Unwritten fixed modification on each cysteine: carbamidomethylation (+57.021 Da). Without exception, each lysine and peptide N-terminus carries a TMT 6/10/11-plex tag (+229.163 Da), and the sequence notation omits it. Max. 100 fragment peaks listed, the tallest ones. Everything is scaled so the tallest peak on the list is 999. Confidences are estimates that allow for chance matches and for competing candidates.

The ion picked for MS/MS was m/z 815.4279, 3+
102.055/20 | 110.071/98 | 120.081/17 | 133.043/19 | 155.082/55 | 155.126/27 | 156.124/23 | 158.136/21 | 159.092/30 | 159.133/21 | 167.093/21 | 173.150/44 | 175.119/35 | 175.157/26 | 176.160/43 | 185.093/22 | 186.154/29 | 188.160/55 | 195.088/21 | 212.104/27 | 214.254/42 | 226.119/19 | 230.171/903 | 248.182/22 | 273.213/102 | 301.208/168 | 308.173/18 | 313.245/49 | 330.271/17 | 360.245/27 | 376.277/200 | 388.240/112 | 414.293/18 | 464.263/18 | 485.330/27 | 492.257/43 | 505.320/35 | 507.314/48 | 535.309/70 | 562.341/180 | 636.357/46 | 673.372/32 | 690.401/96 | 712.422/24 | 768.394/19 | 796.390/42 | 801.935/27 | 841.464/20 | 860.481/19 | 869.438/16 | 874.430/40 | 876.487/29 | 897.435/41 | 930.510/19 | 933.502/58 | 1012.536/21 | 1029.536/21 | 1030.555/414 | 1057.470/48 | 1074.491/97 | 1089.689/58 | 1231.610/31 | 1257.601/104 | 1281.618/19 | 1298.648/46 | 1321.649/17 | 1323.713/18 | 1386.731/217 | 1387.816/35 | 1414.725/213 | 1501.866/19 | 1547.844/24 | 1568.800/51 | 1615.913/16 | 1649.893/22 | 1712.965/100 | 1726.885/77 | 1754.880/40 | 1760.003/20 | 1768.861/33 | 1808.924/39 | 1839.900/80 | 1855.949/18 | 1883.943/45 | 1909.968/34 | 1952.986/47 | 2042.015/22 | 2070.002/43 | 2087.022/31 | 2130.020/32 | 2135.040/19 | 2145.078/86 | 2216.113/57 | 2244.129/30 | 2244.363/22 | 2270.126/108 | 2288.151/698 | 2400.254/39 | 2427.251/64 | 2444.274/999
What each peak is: 102.055 -> Imm-E | 120.081 -> Imm-F | 133.043 -> Imm-C(cam) | 159.092 -> Imm-W | 230.171 -> whole tag | 273.213 -> a1+ | 301.208 -> b1+ | 360.245 -> a2+ | 376.277 -> y1+ | 388.240 -> b2+ | 505.320 -> y2+ | 507.314 -> a3+ | 535.309 -> b3+ | 562.341 -> y3+ | 636.357 -> b4+ | 673.372 -> y4-NH3+ | 690.401 -> y4+ | 768.394 -> a5+ | 796.390 -> b5+ | 869.438 -> b11-NH3++ | 876.487 -> y5+ | 897.435 -> b6+ | 933.502 -> y6+ | 1012.536 -> y7-H2O+ | 1030.555 -> y7+ | 1057.470 -> b7+ | 1386.731 -> a8+ | 1387.816 -> y8+ | 1414.725 -> b8+ | 1547.844 -> y9+ | 1568.800 -> b10+ | 1726.885 -> a11+ | 1754.880 -> b11+ | 1808.924 -> y11+ | 1909.968 -> y12+ | 2444.274 -> precursor+
Proposed peptide: ASFTCTCKPGWQGEK
Posterior probability: 0.99
Mods: only the fixed ones
Formula: C99[13C]12H173N24[15N]3O30S2
Calculated mass: 2443.2597 Da
Mass error: +0.9 ppm
Share of listed intensity explained: 60%
Bond coverage: 14 of 14

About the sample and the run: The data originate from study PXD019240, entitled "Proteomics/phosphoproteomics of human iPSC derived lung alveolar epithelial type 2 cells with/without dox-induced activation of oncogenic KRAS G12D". The sample derives from Homo sapiens. enzyme=trypsin. The mass spectrometer used for acquisition was Q Exactive HF-X. The software merged each recognised isotope cluster into one peak at charge 1.